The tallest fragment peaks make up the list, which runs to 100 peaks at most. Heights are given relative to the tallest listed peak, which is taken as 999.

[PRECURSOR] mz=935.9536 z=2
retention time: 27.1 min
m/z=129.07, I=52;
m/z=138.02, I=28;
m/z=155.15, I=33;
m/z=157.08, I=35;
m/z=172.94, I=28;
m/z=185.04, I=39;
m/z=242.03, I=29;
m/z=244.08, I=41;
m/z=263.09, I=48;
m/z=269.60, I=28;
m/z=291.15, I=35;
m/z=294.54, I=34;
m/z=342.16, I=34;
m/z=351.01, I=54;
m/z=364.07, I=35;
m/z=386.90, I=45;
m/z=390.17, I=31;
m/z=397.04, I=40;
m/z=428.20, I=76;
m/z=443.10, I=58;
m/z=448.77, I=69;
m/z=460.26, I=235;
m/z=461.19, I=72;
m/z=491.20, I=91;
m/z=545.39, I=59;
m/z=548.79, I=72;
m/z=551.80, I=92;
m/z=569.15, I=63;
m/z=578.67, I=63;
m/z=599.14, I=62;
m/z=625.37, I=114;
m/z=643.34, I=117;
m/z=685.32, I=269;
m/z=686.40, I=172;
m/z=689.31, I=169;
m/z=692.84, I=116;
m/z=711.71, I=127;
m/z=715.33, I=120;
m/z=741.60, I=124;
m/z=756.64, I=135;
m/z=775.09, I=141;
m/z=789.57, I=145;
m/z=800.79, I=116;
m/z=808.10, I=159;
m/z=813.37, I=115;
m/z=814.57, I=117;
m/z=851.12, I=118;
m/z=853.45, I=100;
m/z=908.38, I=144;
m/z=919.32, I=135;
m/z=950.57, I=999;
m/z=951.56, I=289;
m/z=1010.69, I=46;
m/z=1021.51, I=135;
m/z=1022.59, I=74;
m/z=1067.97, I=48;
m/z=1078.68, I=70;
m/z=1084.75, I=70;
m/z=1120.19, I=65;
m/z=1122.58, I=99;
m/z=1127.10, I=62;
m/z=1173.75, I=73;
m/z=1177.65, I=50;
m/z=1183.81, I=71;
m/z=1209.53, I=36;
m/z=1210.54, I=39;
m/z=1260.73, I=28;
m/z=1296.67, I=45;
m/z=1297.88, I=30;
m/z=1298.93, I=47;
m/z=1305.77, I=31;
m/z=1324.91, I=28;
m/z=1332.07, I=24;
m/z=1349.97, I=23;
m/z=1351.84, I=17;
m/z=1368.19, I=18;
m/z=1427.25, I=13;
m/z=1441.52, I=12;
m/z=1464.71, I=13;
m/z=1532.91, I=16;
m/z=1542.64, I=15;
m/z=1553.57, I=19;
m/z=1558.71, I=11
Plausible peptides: {"ALQDM(ox)SSTAPPAPQPSTR": "firm, 99%"}
PTMs: oxidation on M5; Monoisotopic mass: 1869.8891 Da; Mass error: +1.9 ppm; Matched intensity: 35%; Cleavages seen: 11 of 17; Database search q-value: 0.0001; From protein: Phosphatidylinositol 3,4,5-trisphosphate 5-phosphatase 2 (INPPL1, O15357); Residues: 285-302; Protein's organism: Homo sapiens; Neutral mass: 1869.893 Da
Interpreted peaks: 950.57 [y9] | 951.56 [y9 isotope] | 685.32 [y6] | 460.26 [y4] | 1021.51 [y10] | 853.45 [y8] | 1122.58 [y11] | 428.20 [b4] | 1022.59 [y10 isotope] | 461.19 [y4 isotope] | 1296.67 [y13] | 185.04 [b2] | 1209.53 [y12] | 1558.71 [y15]

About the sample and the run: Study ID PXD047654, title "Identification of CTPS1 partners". Sampled organism(s): Homo sapiens. Sample conditions: strain: HEK293T; material: cells; extract: GFP-Trap immunoprecipitate, on-bead tryptic digest. enzyme=trypsin. Spectra were acquired by HCD fragmentation; the instrument was Orbitrap Fusion. MS2 resolution: low (0.5 m/z tolerance).